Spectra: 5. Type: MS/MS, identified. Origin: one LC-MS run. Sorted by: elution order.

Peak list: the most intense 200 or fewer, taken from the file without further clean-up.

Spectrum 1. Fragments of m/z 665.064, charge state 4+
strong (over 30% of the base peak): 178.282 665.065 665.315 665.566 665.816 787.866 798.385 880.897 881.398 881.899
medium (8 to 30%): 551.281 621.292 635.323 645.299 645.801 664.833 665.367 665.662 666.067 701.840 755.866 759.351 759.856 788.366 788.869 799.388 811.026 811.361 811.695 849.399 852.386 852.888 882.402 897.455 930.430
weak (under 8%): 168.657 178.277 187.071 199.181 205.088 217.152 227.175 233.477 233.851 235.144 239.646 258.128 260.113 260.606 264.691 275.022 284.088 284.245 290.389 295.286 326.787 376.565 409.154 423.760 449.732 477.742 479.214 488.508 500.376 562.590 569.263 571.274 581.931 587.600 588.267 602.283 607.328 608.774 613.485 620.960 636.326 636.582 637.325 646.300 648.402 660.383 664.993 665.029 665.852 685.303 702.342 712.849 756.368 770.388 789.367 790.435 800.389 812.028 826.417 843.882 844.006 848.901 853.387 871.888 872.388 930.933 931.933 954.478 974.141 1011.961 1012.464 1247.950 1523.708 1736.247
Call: LLC[+71.0371]AYYVGEGDISSQEM[+15.9949]REHAAK
Confidence in the match: highly likely, 90%
Assignments:
187.071,int(GE)
199.181,a2
227.175,b2
409.154,int(C[+71.0371]AY)
587.600,y16 3+
607.328,a5
635.323,b5
636.326,b5 isotope
637.325,b5 2nd isotope
645.299,y11 2+
645.801,y11 2+ isotope
646.300,y11 2+ 2nd isotope
665.065,prec 4+
665.315,prec 4+ isotope
665.566,prec 4+ 2nd isotope
665.816,prec 4+ 3rd isotope
701.840,y12 2+
702.342,y12 2+ isotope
755.866,y14-CH4SO 2+
756.368,y14-CH4SO 2+ isotope
759.351,y13 2+
759.856,y13 2+ isotope
770.388,a6
787.866,y14 2+
788.366,y14 2+ isotope
788.869,y14 2+ 2nd isotope
789.367,y14 2+ 3rd isotope
798.385,b6
799.388,b6 isotope
800.389,b6 2nd isotope
811.026,y21 3+
811.361,y21 3+ isotope
811.695,y21 3+ 2nd isotope
812.028,y21 3+ 3rd isotope
848.901,y16-CH4SO 2+
849.399,y16-CH4SO 2+ isotope
852.386,y15 2+
852.888,y15 2+ isotope
853.387,y15 2+ 2nd isotope
871.888,y16-H2O 2+
872.388,y16-H2O 2+ isotope
880.897,y16 2+
881.398,y16 2+ isotope
881.899,y16 2+ 2nd isotope
882.402,y16 2+ 3rd isotope
897.455,b7
930.430,y17 2+
930.933,y17 2+ isotope
954.478,b8
1011.961,y18 2+
1012.464,y18 2+ isotope

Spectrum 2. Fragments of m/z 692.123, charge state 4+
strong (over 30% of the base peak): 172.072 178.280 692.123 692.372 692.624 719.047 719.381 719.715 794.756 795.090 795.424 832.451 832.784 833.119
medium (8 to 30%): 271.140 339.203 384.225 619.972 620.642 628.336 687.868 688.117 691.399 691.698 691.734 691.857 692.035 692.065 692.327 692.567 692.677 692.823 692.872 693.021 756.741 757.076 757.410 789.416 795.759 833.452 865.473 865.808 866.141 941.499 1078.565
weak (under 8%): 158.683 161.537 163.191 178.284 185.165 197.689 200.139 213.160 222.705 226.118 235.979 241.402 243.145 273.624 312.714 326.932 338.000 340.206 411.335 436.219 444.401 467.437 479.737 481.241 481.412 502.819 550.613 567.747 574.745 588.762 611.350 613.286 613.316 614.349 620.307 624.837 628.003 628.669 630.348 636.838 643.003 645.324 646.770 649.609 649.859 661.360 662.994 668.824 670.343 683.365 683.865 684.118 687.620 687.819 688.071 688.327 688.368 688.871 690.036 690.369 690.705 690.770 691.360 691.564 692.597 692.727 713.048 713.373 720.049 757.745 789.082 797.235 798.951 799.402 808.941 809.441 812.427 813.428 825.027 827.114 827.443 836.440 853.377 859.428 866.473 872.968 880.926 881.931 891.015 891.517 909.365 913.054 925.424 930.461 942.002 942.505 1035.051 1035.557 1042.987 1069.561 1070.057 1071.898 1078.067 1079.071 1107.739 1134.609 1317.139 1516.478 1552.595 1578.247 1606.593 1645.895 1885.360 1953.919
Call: GNVLNISSVHQQIPRPVNVQYSTSK
Confidence in the match: highly likely, 90%
Modified residues: none | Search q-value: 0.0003
Assignments:
172.072,b2
185.165,int(VL-CO)
213.160,int(VL)
243.145,a3
271.140,b3
339.203,int(QIP)
340.206,int(QIP) isotope
384.225,b4
481.241,b5-NH3
611.350,b6
628.003,y16 3+
628.336,y16 3+ isotope
628.669,y16 3+ 2nd isotope
687.620,prec-H2O 4+
687.868,prec-NH3 4+
688.117,prec-NH3 4+ isotope
688.368,prec-NH3 4+ 2nd isotope
690.036,y18 3+
690.369,y18 3+ isotope
690.705,y18 3+ 2nd isotope
692.123,prec 4+
692.372,prec 4+ isotope
692.624,prec 4+ 2nd isotope
719.047,y19 3+
719.381,y19 3+ isotope
719.715,y19 3+ 2nd isotope
720.049,y19 3+ 3rd isotope
756.741,y20 3+
757.076,y20 3+ isotope
757.410,y20 3+ 2nd isotope
757.745,y20 3+ 3rd isotope
794.756,y21 3+
795.090,y21 3+ isotope
795.424,y21 3+ 2nd isotope
795.759,y21 3+ 3rd isotope
808.941,y14 2+
809.441,y14 2+ isotope
832.451,y22 3+
832.784,y22 3+ isotope
833.119,y22 3+ 2nd isotope
833.452,y22 3+ 3rd isotope
865.473,y23 3+
865.808,y23 3+ isotope
866.141,y23 3+ 2nd isotope
866.473,y23 3+ 3rd isotope
872.968,y15 2+
941.499,y16 2+
942.002,y16 2+ isotope
942.505,y16 2+ 2nd isotope
1069.561,y19-NH3 2+
1070.057,y19-NH3 2+ isotope
1078.067,y19 2+
1134.609,y20 2+

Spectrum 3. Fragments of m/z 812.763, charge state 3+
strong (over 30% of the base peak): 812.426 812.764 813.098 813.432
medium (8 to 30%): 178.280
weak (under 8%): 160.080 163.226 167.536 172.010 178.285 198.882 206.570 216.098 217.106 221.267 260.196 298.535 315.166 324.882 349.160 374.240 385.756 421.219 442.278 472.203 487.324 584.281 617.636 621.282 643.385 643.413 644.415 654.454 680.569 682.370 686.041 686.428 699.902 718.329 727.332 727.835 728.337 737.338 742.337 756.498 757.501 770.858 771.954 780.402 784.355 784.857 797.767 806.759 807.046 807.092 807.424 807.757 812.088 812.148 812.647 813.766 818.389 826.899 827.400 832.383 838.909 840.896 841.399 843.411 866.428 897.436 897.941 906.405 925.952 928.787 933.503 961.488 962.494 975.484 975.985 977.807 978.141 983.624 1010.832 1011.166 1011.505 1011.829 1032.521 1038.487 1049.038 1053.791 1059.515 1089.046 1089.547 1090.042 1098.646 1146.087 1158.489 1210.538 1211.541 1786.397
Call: YTRYPVEEGDKDNIIGVINIK
Confidence in the match: almost certain, 99%
Modified residues: none | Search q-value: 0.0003
Assignments:
260.196,y2
374.240,y3
421.219,b3
487.324,y4
584.281,b4
643.413,y6
644.415,y6 isotope
699.902,y13 2+
718.329,b12-H2O 2+
727.332,b12 2+
727.835,b12 2+ isotope
728.337,b12 2+ 2nd isotope
756.498,y7
757.501,y7 isotope
780.402,b6
784.355,b13 2+
784.857,b13 2+ isotope
806.759,prec-H2O 3+
807.092,prec-NH3 3+
807.424,prec-NH3 3+ isotope
807.757,prec-NH3 3+ 2nd isotope
812.764,prec 3+
813.098,prec 3+ isotope
813.432,prec 3+ 2nd isotope
813.766,prec 3+ 3rd isotope
832.383,b14-NH3 2+
840.896,b14 2+
897.436,b15 2+
897.941,b15 2+ isotope
925.952,b16 2+
975.484,b17 2+
975.985,b17 2+ isotope
983.624,y9
1038.487,b8
1089.046,b19 2+
1098.646,y10
1210.538,b10
1211.541,b10 isotope

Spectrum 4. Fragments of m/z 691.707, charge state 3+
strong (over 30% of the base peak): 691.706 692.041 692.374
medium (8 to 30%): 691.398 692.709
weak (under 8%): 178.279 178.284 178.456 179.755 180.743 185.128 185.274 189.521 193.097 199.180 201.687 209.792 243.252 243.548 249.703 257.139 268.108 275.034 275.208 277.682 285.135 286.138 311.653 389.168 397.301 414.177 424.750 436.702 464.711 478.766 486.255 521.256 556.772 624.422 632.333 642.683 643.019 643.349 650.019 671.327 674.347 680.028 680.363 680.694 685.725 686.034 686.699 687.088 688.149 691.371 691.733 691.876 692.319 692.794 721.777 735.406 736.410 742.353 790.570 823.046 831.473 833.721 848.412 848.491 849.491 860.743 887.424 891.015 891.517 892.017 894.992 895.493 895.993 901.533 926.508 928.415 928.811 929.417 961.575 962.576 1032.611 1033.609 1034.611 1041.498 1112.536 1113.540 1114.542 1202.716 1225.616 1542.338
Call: FHETLNEGLAILSEMIKK
Confidence in the match: almost certain, 99%
Modified residues: none | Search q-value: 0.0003
Assignments:
185.128,int(LA)
257.139,a2
275.208,y2
285.135,b2
286.138,b2 isotope
414.177,b3
424.750,y7 2+
464.711,b8 2+
521.256,b9 2+
556.772,b10 2+
642.683,y17 3+
643.019,y17 3+ isotope
643.349,y17 3+ 2nd isotope
686.034,prec-NH3 3+
691.706,prec 3+
692.041,prec 3+ isotope
692.374,prec 3+ 2nd isotope
692.709,prec 3+ 3rd isotope
735.406,y6
736.410,y6 isotope
742.353,b6
848.491,y7
849.491,y7 isotope
894.992,y16 2+
895.493,y16 2+ isotope
895.993,y16 2+ 2nd isotope
928.415,b8
929.417,b8 isotope
961.575,y8
962.576,y8 isotope
1032.611,y9
1033.609,y9 isotope
1034.611,y9 2nd isotope
1041.498,b9
1112.536,b10
1113.540,b10 isotope
1114.542,b10 2nd isotope
1202.716,y11
1225.616,b11

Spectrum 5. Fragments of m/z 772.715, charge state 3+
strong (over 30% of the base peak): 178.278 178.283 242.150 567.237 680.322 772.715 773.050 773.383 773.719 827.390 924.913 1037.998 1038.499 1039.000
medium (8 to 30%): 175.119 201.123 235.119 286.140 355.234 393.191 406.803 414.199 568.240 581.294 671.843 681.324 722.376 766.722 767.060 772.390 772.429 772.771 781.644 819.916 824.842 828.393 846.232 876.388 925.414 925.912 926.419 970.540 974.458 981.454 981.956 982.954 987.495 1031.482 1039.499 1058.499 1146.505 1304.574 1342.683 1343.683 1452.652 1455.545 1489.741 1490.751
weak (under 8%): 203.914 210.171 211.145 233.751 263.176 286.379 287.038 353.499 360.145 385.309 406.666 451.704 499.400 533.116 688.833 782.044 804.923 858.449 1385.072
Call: LQILPHYFGTDGFFIC[+71.0371]SMR
Confidence in the match: highly likely, 90%
Assignments:
175.119,y1
211.145,int(LP)
235.119,int(PH)
242.150,b2
355.234,b3
393.191,y3
414.199,y6 2+
567.237,y4
568.240,y4 isotope
671.843,b12 2+
680.322,y5
681.324,y5 isotope
772.715,prec 3+
773.050,prec 3+ isotope
827.390,y6
828.393,y6 isotope
876.388,y14 2+
924.913,y15 2+
925.414,y15 2+ isotope
925.912,y15 2+ 2nd isotope
926.419,y15 2+ 3rd isotope
974.458,y7
981.454,y16 2+
981.956,y16 2+ isotope
1031.482,y8
1037.998,y17 2+
1038.499,y17 2+ isotope
1039.000,y17 2+ 2nd isotope
1039.499,y17 2+ 3rd isotope
1146.505,y9
1304.574,y11
1342.683,b12
1343.683,b12 isotope
1489.741,b13
1490.751,b13 isotope

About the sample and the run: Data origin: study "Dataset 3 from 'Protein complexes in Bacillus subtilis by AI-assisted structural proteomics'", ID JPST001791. In terms of species, the sample is from Bacillus subtilis subsp. subtilis str. 168. Experimental condition: strain: 168; material: cells, soluble proteome; treatment: in-cell crosslinking with DSSO; extract: crosslinked peptides enriched by cation exchange and size exclusion chromatography. The protease here was trypsin. Mass spectrometer: Orbitrap Fusion Lumos.